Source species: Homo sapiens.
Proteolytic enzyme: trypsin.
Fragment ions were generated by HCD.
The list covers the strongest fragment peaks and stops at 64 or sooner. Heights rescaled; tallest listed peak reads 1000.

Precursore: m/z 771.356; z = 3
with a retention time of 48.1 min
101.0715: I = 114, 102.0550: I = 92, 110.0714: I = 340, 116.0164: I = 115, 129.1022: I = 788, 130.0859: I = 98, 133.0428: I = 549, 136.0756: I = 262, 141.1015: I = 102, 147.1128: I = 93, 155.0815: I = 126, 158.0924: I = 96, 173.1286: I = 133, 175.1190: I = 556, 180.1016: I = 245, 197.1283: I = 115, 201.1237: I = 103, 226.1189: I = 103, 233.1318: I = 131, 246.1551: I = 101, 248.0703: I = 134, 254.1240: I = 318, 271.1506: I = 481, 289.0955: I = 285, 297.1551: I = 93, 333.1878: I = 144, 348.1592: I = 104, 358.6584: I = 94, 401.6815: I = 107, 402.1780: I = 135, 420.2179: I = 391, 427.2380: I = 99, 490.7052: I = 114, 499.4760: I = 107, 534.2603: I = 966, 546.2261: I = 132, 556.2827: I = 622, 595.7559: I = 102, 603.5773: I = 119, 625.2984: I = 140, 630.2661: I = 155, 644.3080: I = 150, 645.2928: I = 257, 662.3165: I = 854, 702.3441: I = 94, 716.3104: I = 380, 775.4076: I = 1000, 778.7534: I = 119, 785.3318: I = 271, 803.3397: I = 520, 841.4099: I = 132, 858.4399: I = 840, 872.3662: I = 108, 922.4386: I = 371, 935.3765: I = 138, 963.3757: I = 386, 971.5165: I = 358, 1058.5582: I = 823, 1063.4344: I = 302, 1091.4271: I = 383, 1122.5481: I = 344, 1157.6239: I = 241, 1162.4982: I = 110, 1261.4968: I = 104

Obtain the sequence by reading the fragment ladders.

Precursor: m/z 771.356; charge: 3+; neutral mass: 2311.046 Da.

Series: y; read from: C-terminus; start: water plus a proton (19.018):
y1 175.1190: +156.1012 = R
y2 246.1551: +71.0361 = A
y3 333.1878: +87.0327 = S
y4 420.2179: +87.0301 = S
y5 534.2603: +114.0424 = N
y6 662.3165: +128.0562 = Q
y7 775.4076: +113.0911 = L/I
y8 922.4386: +147.0310 = M(+15.99)
y10 1122.5481: +200.1095 = a gap that fits L/I + S, or T + V (order open)
Difference between MH+ and the last y ion: 1189.51 = residues left unassigned

b ions, from the N-terminus, starting at a proton (1.007):
b2 271.1506: +270.1433 = a gap that fits N + R (order open)
b(n) 427.2380: +156.0874 = a gap that fits R, or G + V (order open)
b(n) 556.2827: +129.0447 = E
b(n) 716.3104: +160.0277 = C(+57.02)
b(n) 803.3397: +87.0293 = S
b(n) 963.3757: +160.0360 = C(+57.02)
b(n) 1091.4271: +128.0514 = Q

The complement of y 1122.5481 lies 99.09 from b 1091.4271: V

From these steps alone: (270.1433 Da)(156.0874 Da)EC[+57.0215]SC[+57.0215]QV(200.1095 Da)M[+15.9949]LQNSSAR. L = Leu or Ile.

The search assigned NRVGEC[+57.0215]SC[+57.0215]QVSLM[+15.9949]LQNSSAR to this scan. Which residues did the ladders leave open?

NR weighs 270.144, for the gap of 270.1433.
VG weighs 156.090, for the gap of 156.0874.
SL weighs 200.116, for the gap of 200.1095.
Its calculated mass is 2311.047 Da, and the precursor gives 2311.046.

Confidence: secure
Assignments: 101.0715 = imm(Q); 102.0550 = imm(E); 133.0428 = imm(C(cam)); 158.0924 = y1-NH3; 173.1286 = SL-CO internal; 175.1190 = y1; 201.1237 = SL internal; 246.1551 = y2; 248.0703 = C[+57.0215]S internal; 254.1240 = b2-NH3; 271.1506 = b2; 289.0955 = C[+57.0215]Q internal; 333.1878 = y3; 348.1592 = SLM[+15.9949] internal; 358.6584 = b6^2+; 402.1780 = b7^2+; 420.2179 = y4; 427.2380 = b4; 534.2603 = y5; 546.2261 = b9^2+; 556.2827 = b5; 595.7559 = b10^2+; 630.2661 = b11-H2O^2+; 644.3080 = y6-H2O; 645.2928 = y6-NH3; 662.3165 = y6; 716.3104 = b6; 775.4076 = y7; 785.3318 = b7-H2O; 803.3397 = b7; 858.4399 = y8-CH4SO; 922.4386 = y8; 935.3765 = a8; 963.3757 = b8; 1058.5582 = y10-CH4SO; 1063.4344 = a9; 1091.4271 = b9; 1122.5481 = y10; 1157.6239 = y11-CH4SO